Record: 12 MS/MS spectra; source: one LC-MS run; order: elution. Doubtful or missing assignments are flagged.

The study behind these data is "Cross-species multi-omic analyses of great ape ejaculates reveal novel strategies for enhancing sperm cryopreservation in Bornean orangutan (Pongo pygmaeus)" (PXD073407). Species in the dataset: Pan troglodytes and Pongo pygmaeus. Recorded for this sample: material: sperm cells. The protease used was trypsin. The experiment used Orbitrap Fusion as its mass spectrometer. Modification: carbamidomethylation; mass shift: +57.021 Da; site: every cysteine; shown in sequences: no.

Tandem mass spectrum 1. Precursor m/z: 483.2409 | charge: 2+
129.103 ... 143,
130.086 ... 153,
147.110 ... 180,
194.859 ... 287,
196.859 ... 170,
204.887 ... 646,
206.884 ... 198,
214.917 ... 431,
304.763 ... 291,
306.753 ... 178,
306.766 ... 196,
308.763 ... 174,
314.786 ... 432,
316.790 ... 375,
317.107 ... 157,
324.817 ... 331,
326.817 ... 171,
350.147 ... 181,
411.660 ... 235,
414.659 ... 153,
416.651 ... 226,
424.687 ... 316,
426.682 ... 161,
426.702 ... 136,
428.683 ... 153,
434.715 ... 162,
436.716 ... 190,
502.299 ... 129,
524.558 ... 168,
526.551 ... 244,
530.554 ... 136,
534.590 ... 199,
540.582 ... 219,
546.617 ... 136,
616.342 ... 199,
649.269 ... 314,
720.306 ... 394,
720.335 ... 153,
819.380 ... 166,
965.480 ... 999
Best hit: [-17.0265]-QTHNNAAVK
Estimated confidence: 99%
PTMs: cyclisation to pyroglutamate on the N-terminus; Theoretical neutral mass: 964.4726 Da; Bond coverage: 5 of 8; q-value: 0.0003
Explained peaks:
129.103 ... 143 "y(1)-H2O",
130.086 ... 153 "y(1)-NH3",
147.110 ... 180 "none",
194.859 ... 287 "none",
196.859 ... 170 "none",
204.887 ... 646 "none",
206.884 ... 198 "none",
214.917 ... 431 "none",
304.763 ... 291 "none",
306.753 ... 178 "none",
306.766 ... 196 "none",
308.763 ... 174 "none",
314.786 ... 432 "none",
316.790 ... 375 "none",
317.107 ... 157 "none",
324.817 ... 331 "none",
326.817 ... 171 "none",
350.147 ... 181 "b(3)",
411.660 ... 235 "none",
414.659 ... 153 "none",
416.651 ... 226 "none",
424.687 ... 316 "none",
426.682 ... 161 "none",
426.702 ... 136 "none",
428.683 ... 153 "none",
434.715 ... 162 "none",
436.716 ... 190 "none",
502.299 ... 129 "y(5)",
524.558 ... 168 "none",
526.551 ... 244 "none",
530.554 ... 136 "none",
534.590 ... 199 "none",
540.582 ... 219 "none",
546.617 ... 136 "none",
616.342 ... 199 "y(6)",
649.269 ... 314 "b(6)",
720.306 ... 394 "b(7)",
720.335 ... 153 "none",
819.380 ... 166 "b(8)",
965.480 ... 999 "p"

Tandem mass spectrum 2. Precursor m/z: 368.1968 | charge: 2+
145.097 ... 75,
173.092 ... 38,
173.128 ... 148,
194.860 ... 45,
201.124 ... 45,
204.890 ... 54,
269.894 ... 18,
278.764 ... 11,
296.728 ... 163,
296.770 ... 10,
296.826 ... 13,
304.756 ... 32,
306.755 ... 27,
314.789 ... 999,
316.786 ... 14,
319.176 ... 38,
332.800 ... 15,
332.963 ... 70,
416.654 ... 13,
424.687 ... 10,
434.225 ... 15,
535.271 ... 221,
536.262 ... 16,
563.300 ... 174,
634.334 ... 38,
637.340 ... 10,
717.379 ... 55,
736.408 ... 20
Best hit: TASELSK
Estimated confidence: 90%
PTMs: none; Theoretical neutral mass: 734.3810 Da; Bond coverage: 2 of 6; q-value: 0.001
Explained peaks:
145.097 ... 75 "a(2)",
173.092 ... 38 "b(2)",
173.128 ... 148 "none",
194.860 ... 45 "none",
201.124 ... 45 "none",
204.890 ... 54 "none",
269.894 ... 18 "none",
278.764 ... 11 "none",
296.728 ... 163 "none",
296.770 ... 10 "none",
296.826 ... 13 "none",
304.756 ... 32 "none",
306.755 ... 27 "none",
314.789 ... 999 "none",
316.786 ... 14 "none",
319.176 ... 38 "none",
332.800 ... 15 "none",
332.963 ... 70 "none",
416.654 ... 13 "none",
424.687 ... 10 "none",
434.225 ... 15 "none",
535.271 ... 221 "none",
536.262 ... 16 "none",
563.300 ... 174 "y(5)",
634.334 ... 38 "y(6)",
637.340 ... 10 "none",
717.379 ... 55 "none",
736.408 ... 20 "none"

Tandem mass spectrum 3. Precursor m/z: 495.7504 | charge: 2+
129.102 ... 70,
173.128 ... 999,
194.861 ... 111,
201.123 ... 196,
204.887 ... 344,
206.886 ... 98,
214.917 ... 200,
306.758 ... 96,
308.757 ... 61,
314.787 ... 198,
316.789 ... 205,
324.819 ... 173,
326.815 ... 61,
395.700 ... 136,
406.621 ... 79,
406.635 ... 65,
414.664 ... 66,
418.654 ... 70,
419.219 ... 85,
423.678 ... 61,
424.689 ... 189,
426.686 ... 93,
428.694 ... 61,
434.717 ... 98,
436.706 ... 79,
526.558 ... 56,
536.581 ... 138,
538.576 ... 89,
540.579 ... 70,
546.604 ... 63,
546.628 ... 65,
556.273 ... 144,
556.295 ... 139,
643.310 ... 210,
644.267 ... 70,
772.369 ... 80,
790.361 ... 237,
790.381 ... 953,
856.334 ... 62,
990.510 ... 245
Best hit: TVFSHGSQK
Estimated confidence: 99%
PTMs: none; Theoretical neutral mass: 989.4930 Da; Bond coverage: 4 of 8; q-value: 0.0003; Protein: AKAP3 isoform 1 (AKAP3, A0A6D2XEQ1); Species: Pan troglodytes
Explained peaks:
129.102 ... 70 "y(1)-H2O",
173.128 ... 999 "a(2)",
194.861 ... 111 "none",
201.123 ... 196 "b(2)",
204.887 ... 344 "none",
206.886 ... 98 "none",
214.917 ... 200 "none",
306.758 ... 96 "none",
308.757 ... 61 "none",
314.787 ... 198 "none",
316.789 ... 205 "none",
324.819 ... 173 "none",
326.815 ... 61 "none",
395.700 ... 136 "y(7)++",
406.621 ... 79 "none",
406.635 ... 65 "none",
414.664 ... 66 "none",
418.654 ... 70 "none",
419.219 ... 85 "y(4)",
423.678 ... 61 "none",
424.689 ... 189 "none",
426.686 ... 93 "none",
428.694 ... 61 "none",
434.717 ... 98 "none",
436.706 ... 79 "none",
526.558 ... 56 "none",
536.581 ... 138 "none",
538.576 ... 89 "none",
540.579 ... 70 "none",
546.604 ... 63 "none",
546.628 ... 65 "none",
556.273 ... 144 "none",
556.295 ... 139 "y(5)",
643.310 ... 210 "y(6)",
644.267 ... 70 "none",
772.369 ... 80 "y(7)-H2O",
790.361 ... 237 "none",
790.381 ... 953 "y(7)",
856.334 ... 62 "none",
990.510 ... 245 "none"

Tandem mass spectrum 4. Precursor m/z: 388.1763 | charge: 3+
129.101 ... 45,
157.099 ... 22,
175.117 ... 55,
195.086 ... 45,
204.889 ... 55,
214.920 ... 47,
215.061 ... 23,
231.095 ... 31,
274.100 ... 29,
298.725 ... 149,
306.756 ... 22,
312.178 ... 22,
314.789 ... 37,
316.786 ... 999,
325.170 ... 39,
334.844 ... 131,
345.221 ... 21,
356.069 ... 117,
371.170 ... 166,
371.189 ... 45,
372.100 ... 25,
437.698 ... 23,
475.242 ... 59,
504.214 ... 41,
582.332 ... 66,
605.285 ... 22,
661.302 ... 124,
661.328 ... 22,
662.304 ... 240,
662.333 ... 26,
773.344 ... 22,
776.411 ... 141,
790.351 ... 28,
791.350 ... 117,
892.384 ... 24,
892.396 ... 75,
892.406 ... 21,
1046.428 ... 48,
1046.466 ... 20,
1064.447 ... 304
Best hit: VGDTEGEYHR
Estimated confidence: 90%
PTMs: none; Theoretical neutral mass: 1161.5051 Da; Bond coverage: 6 of 9; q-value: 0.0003
Explained peaks:
129.101 ... 45 "a(2)",
157.099 ... 22 "b(2)",
175.117 ... 55 "y(1)",
195.086 ... 45 "none",
204.889 ... 55 "none",
214.920 ... 47 "none",
215.061 ... 23 "none",
231.095 ... 31 "none",
274.100 ... 29 "none",
298.725 ... 149 "none",
306.756 ... 22 "none",
312.178 ... 22 "y(2)",
314.789 ... 37 "none",
316.786 ... 999 "none",
325.170 ... 39 "none",
334.844 ... 131 "none",
345.221 ... 21 "none",
356.069 ... 117 "none",
371.170 ... 166 "none",
371.189 ... 45 "none",
372.100 ... 25 "none",
437.698 ... 23 "none",
475.242 ... 59 "y(3)",
504.214 ... 41 "none",
582.332 ... 66 "none",
605.285 ... 22 "none",
661.302 ... 124 "y(5)",
661.328 ... 22 "none",
662.304 ... 240 "none",
662.333 ... 26 "none",
773.344 ... 22 "none",
776.411 ... 141 "none",
790.351 ... 28 "y(6)",
791.350 ... 117 "none",
892.384 ... 24 "none",
892.396 ... 75 "none",
892.406 ... 21 "none",
1046.428 ... 48 "y(9)-NH3",
1046.466 ... 20 "none",
1064.447 ... 304 "none"

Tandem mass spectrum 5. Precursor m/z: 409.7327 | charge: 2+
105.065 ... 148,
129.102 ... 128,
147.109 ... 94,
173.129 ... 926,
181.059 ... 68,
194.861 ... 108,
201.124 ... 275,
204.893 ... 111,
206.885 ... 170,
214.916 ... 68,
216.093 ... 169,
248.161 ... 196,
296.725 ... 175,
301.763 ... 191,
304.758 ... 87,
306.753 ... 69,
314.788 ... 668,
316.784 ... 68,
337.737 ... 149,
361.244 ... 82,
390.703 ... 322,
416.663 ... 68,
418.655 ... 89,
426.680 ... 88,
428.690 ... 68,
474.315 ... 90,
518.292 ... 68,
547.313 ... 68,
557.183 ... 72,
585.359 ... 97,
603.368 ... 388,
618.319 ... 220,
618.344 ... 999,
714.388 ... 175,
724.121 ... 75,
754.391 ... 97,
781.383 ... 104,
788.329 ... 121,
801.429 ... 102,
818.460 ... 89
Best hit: TVAELTGK
Estimated confidence: 65%
Next best: SQELLTK 15%
The evidence is split between these peptides.
Explained peaks, taking the likeliest candidate:
105.065 ... 148 "none",
129.102 ... 128 "y(1)-H2O",
147.109 ... 94 "none",
173.129 ... 926 "a(2)",
181.059 ... 68 "none",
194.861 ... 108 "none",
201.124 ... 275 "b(2)",
204.893 ... 111 "none",
206.885 ... 170 "none",
214.916 ... 68 "none",
216.093 ... 169 "none",
248.161 ... 196 "none",
296.725 ... 175 "none",
301.763 ... 191 "none",
304.758 ... 87 "none",
306.753 ... 69 "none",
314.788 ... 668 "none",
316.784 ... 68 "none",
337.737 ... 149 "none",
361.244 ... 82 "none",
390.703 ... 322 "none",
416.663 ... 68 "none",
418.655 ... 89 "none",
426.680 ... 88 "none",
428.690 ... 68 "none",
474.315 ... 90 "none",
518.292 ... 68 "none",
547.313 ... 68 "y(5)",
557.183 ... 72 "none",
585.359 ... 97 "none",
603.368 ... 388 "none",
618.319 ... 220 "none",
618.344 ... 999 "y(6)",
714.388 ... 175 "none",
724.121 ... 75 "none",
754.391 ... 97 "none",
781.383 ... 104 "none",
788.329 ... 121 "none",
801.429 ... 102 "none",
818.460 ... 89 "p"

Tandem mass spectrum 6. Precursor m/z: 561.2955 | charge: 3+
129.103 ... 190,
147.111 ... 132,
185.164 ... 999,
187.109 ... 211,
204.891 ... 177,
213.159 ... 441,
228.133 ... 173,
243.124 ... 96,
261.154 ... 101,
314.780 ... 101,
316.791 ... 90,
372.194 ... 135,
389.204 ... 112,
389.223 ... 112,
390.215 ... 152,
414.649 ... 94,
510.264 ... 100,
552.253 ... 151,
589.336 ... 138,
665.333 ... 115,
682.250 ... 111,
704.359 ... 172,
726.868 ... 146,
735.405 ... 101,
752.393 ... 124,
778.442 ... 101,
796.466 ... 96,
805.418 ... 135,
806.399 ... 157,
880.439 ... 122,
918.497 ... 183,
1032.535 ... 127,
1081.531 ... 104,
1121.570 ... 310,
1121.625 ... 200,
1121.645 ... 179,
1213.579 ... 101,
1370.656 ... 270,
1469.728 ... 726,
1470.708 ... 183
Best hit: VIVSNHNLTDTVQNK
Estimated confidence: 99%
PTMs: none; Theoretical neutral mass: 1680.8795 Da; Bond coverage: 9 of 14; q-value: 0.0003; Protein: AKAP3 isoform 1 (AKAP3, A0A6D2XEQ1); Species: Pan troglodytes
Explained peaks:
129.103 ... 190 "y(1)-H2O",
147.111 ... 132 "y(1)",
185.164 ... 999 "a(2)",
187.109 ... 211 "internal VS",
204.891 ... 177 "none",
213.159 ... 441 "b(2)",
228.133 ... 173 "internal NL",
243.124 ... 96 "none",
261.154 ... 101 "y(2)",
314.780 ... 101 "none",
316.791 ... 90 "none",
372.194 ... 135 "y(3)-NH3",
389.204 ... 112 "none",
389.223 ... 112 "none",
390.215 ... 152 "none",
414.649 ... 94 "none",
510.264 ... 100 "none",
552.253 ... 151 "none",
589.336 ... 138 "y(5)",
665.333 ... 115 "none",
682.250 ... 111 "none",
704.359 ... 172 "y(6)",
726.868 ... 146 "y(13)-NH3++",
735.405 ... 101 "none",
752.393 ... 124 "none",
778.442 ... 101 "none",
796.466 ... 96 "none",
805.418 ... 135 "y(7)",
806.399 ... 157 "none",
880.439 ... 122 "none",
918.497 ... 183 "y(8)",
1032.535 ... 127 "y(9)",
1081.531 ... 104 "none",
1121.570 ... 310 "none",
1121.625 ... 200 "none",
1121.645 ... 179 "none",
1213.579 ... 101 "none",
1370.656 ... 270 "y(12)",
1469.728 ... 726 "y(13)",
1470.708 ... 183 "none"

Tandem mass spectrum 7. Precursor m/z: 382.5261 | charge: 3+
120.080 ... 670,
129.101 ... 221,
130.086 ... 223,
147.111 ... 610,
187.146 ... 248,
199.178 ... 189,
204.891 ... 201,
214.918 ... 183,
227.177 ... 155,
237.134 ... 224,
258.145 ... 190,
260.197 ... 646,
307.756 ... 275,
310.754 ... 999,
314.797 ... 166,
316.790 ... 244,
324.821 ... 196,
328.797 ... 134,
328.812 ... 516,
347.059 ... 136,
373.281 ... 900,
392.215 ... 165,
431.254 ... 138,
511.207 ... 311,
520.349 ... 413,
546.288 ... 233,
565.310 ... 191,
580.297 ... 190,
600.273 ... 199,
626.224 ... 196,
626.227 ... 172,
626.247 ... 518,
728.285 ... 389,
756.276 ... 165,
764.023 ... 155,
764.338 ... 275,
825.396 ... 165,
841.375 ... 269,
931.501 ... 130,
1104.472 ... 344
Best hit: VHCNDFLIK
Estimated confidence: 99%
PTMs: only the fixed ones; Theoretical neutral mass: 1144.5699 Da; Bond coverage: 6 of 8; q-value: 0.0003
Explained peaks:
120.080 ... 670 "imm. F",
129.101 ... 221 "y(1)-H2O",
130.086 ... 223 "y(1)-NH3",
147.111 ... 610 "y(1)",
187.146 ... 248 "y(3)++",
199.178 ... 189 "none",
204.891 ... 201 "none",
214.918 ... 183 "none",
227.177 ... 155 "none",
237.134 ... 224 "b(2)",
258.145 ... 190 "none",
260.197 ... 646 "y(2)",
307.756 ... 275 "none",
310.754 ... 999 "none",
314.797 ... 166 "none",
316.790 ... 244 "none",
324.821 ... 196 "none",
328.797 ... 134 "none",
328.812 ... 516 "none",
347.059 ... 136 "none",
373.281 ... 900 "y(3)",
392.215 ... 165 "none",
431.254 ... 138 "none",
511.207 ... 311 "b(4)",
520.349 ... 413 "y(4)",
546.288 ... 233 "none",
565.310 ... 191 "none",
580.297 ... 190 "none",
600.273 ... 199 "none",
626.224 ... 196 "none",
626.227 ... 172 "b(5)",
626.247 ... 518 "none",
728.285 ... 389 "none",
756.276 ... 165 "b(6)-NH3",
764.023 ... 155 "none",
764.338 ... 275 "none",
825.396 ... 165 "none",
841.375 ... 269 "none",
931.501 ... 130 "none",
1104.472 ... 344 "none"

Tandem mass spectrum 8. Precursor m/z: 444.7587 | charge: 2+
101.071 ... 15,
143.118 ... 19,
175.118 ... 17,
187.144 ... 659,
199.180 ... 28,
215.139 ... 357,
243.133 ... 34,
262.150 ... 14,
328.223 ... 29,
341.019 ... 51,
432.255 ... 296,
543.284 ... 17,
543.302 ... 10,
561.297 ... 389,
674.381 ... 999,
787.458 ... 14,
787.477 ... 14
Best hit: TLLEGISR
Estimated confidence: 99%
PTMs: none; Theoretical neutral mass: 887.5076 Da; Bond coverage: 6 of 7; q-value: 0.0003
Explained peaks:
101.071 ... 15 "none",
143.118 ... 19 "none",
175.118 ... 17 "y(1)",
187.144 ... 659 "a(2)",
199.180 ... 28 "none",
215.139 ... 357 "b(2)",
243.133 ... 34 "internal LE",
262.150 ... 14 "y(2)",
328.223 ... 29 "b(3)",
341.019 ... 51 "none",
432.255 ... 296 "y(4)",
543.284 ... 17 "y(5)-H2O",
543.302 ... 10 "none",
561.297 ... 389 "y(5)",
674.381 ... 999 "y(6)",
787.458 ... 14 "y(7)",
787.477 ... 14 "none"

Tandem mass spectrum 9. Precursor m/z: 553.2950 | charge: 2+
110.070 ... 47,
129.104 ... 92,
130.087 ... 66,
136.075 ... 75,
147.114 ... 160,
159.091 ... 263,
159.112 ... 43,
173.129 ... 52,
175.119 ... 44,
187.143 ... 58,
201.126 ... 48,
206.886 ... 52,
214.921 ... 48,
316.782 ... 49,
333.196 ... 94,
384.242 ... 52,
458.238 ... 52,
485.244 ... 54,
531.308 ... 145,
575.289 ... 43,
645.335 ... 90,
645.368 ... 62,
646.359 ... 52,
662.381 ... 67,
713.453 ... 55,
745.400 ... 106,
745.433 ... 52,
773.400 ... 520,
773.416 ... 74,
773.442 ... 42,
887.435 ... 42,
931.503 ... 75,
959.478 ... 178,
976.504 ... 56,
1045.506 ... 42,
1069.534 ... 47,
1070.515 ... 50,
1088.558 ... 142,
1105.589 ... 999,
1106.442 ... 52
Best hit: RNLFNQWK
Estimated confidence: 98%
PTMs: none; Theoretical neutral mass: 1104.5829 Da; Bond coverage: 5 of 7; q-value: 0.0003
Explained peaks:
110.070 ... 47 "none",
129.104 ... 92 "none",
130.087 ... 66 "y(1)-NH3",
136.075 ... 75 "none",
147.114 ... 160 "y(1)",
159.091 ... 263 "imm. W",
159.112 ... 43 "none",
173.129 ... 52 "none",
175.119 ... 44 "none",
187.143 ... 58 "none",
201.126 ... 48 "none",
206.886 ... 52 "none",
214.921 ... 48 "none",
316.782 ... 49 "none",
333.196 ... 94 "y(2)",
384.242 ... 52 "b(3)",
458.238 ... 52 "none",
485.244 ... 54 "none",
531.308 ... 145 "b(4)",
575.289 ... 43 "y(4)",
645.335 ... 90 "b(5)",
645.368 ... 62 "none",
646.359 ... 52 "none",
662.381 ... 67 "none",
713.453 ... 55 "none",
745.400 ... 106 "none",
745.433 ... 52 "none",
773.400 ... 520 "b(6)",
773.416 ... 74 "none",
773.442 ... 42 "none",
887.435 ... 42 "none",
931.503 ... 75 "none",
959.478 ... 178 "b(7)",
976.504 ... 56 "none",
1045.506 ... 42 "none",
1069.534 ... 47 "none",
1070.515 ... 50 "none",
1088.558 ... 142 "none",
1105.589 ... 999 "p",
1106.442 ... 52 "none"

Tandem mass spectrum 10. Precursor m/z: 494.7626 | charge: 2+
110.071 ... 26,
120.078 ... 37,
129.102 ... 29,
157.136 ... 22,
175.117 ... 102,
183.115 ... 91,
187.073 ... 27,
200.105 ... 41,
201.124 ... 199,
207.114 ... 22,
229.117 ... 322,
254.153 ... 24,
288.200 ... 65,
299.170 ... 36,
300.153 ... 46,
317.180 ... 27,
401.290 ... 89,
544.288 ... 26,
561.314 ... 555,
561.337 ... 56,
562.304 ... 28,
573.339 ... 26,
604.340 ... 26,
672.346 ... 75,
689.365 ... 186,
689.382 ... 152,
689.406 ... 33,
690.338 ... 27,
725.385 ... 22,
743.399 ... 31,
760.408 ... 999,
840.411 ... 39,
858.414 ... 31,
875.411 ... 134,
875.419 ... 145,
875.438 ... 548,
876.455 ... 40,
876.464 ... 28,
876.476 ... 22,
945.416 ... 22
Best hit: LDAQCLLR
Estimated confidence: 99%
PTMs: only the fixed ones; Theoretical neutral mass: 987.5172 Da; Bond coverage: 7 of 7; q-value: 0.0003
Explained peaks:
110.071 ... 26 "none",
120.078 ... 37 "none",
129.102 ... 29 "none",
157.136 ... 22 "none",
175.117 ... 102 "y(1)",
183.115 ... 91 "none",
187.073 ... 27 "none",
200.105 ... 41 "none",
201.124 ... 199 "a(2)",
207.114 ... 22 "none",
229.117 ... 322 "b(2)",
254.153 ... 24 "none",
288.200 ... 65 "y(2)",
299.170 ... 36 "none",
300.153 ... 46 "b(3)",
317.180 ... 27 "none",
401.290 ... 89 "y(3)",
544.288 ... 26 "y(4)-NH3",
561.314 ... 555 "y(4)",
561.337 ... 56 "none",
562.304 ... 28 "none",
573.339 ... 26 "none",
604.340 ... 26 "none",
672.346 ... 75 "y(5)-NH3",
689.365 ... 186 "y(5)",
689.382 ... 152 "none",
689.406 ... 33 "none",
690.338 ... 27 "none",
725.385 ... 22 "none",
743.399 ... 31 "none",
760.408 ... 999 "y(6)",
840.411 ... 39 "none",
858.414 ... 31 "y(7)-NH3",
875.411 ... 134 "none",
875.419 ... 145 "none",
875.438 ... 548 "y(7)",
876.455 ... 40 "none",
876.464 ... 28 "none",
876.476 ... 22 "none",
945.416 ... 22 "none"

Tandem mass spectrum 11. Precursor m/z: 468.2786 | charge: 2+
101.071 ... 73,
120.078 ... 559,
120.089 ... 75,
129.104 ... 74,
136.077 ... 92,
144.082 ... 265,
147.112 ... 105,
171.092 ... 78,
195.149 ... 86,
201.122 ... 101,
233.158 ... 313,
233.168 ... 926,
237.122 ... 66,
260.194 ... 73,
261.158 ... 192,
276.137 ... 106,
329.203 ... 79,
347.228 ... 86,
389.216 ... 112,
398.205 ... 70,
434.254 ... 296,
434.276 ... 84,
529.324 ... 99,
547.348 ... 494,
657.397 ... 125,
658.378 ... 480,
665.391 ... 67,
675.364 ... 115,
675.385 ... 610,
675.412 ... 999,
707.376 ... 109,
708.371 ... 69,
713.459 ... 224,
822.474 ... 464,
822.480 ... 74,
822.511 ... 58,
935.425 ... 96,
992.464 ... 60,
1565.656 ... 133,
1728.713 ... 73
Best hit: LFQLSSLK
Estimated confidence: 99%
PTMs: none; Theoretical neutral mass: 934.5488 Da; Bond coverage: 7 of 7; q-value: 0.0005
Explained peaks:
101.071 ... 73 "imm. Q",
120.078 ... 559 "imm. F",
120.089 ... 75 "none",
129.104 ... 74 "none",
136.077 ... 92 "none",
144.082 ... 265 "none",
147.112 ... 105 "y(1)",
171.092 ... 78 "none",
195.149 ... 86 "none",
201.122 ... 101 "internal LS",
233.158 ... 313 "none",
233.168 ... 926 "a(2)",
237.122 ... 66 "none",
260.194 ... 73 "y(2)",
261.158 ... 192 "b(2)",
276.137 ... 106 "none",
329.203 ... 79 "y(6)-H2O++",
347.228 ... 86 "y(3)",
389.216 ... 112 "b(3)",
398.205 ... 70 "none",
434.254 ... 296 "y(4)",
434.276 ... 84 "none",
529.324 ... 99 "y(5)-H2O",
547.348 ... 494 "y(5)",
657.397 ... 125 "y(6)-H2O",
658.378 ... 480 "y(6)-NH3",
665.391 ... 67 "none",
675.364 ... 115 "none",
675.385 ... 610 "none",
675.412 ... 999 "y(6)",
707.376 ... 109 "none",
708.371 ... 69 "none",
713.459 ... 224 "none",
822.474 ... 464 "y(7)",
822.480 ... 74 "none",
822.511 ... 58 "none",
935.425 ... 96 "none",
992.464 ... 60 "none",
1565.656 ... 133 "none",
1728.713 ... 73 "none"

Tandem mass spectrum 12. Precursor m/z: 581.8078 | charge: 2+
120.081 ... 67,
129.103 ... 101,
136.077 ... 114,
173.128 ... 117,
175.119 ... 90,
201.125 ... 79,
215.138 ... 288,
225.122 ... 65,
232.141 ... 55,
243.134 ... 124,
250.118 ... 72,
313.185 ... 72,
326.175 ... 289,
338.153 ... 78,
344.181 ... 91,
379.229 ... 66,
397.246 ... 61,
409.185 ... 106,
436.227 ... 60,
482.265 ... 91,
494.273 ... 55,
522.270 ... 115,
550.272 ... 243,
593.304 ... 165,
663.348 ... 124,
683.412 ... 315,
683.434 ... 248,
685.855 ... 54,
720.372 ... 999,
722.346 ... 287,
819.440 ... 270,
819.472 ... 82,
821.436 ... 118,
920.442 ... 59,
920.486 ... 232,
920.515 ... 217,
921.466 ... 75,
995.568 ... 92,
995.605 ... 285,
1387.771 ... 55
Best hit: ELTVGINGFGR
Estimated confidence: 99%
PTMs: none; Theoretical neutral mass: 1161.6142 Da; Bond coverage: 8 of 10; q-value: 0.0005; Protein: Glyceraldehyde-3-phosphate dehydrogenase (GAPDHS, H2QG30); Species: Pan troglodytes
Explained peaks:
120.081 ... 67 "imm. F",
129.103 ... 101 "none",
136.077 ... 114 "none",
173.128 ... 117 "none",
175.119 ... 90 "y(1)",
201.125 ... 79 "none",
215.138 ... 288 "a(2)",
225.122 ... 65 "b(2)-H2O",
232.141 ... 55 "y(2)",
243.134 ... 124 "b(2)",
250.118 ... 72 "none",
313.185 ... 72 "none",
326.175 ... 289 "b(3)-H2O",
338.153 ... 78 "none",
344.181 ... 91 "b(3)",
379.229 ... 66 "none",
397.246 ... 61 "none",
409.185 ... 106 "none",
436.227 ... 60 "y(4)",
482.265 ... 91 "b(5)-H2O",
494.273 ... 55 "none",
522.270 ... 115 "none",
550.272 ... 243 "y(5)",
593.304 ... 165 "none",
663.348 ... 124 "y(6)",
683.412 ... 315 "none",
683.434 ... 248 "none",
685.855 ... 54 "none",
720.372 ... 999 "y(7)",
722.346 ... 287 "none",
819.440 ... 270 "y(8)",
819.472 ... 82 "none",
821.436 ... 118 "none",
920.442 ... 59 "none",
920.486 ... 232 "y(9)",
920.515 ... 217 "none",
921.466 ... 75 "none",
995.568 ... 92 "none",
995.605 ... 285 "none",
1387.771 ... 55 "none"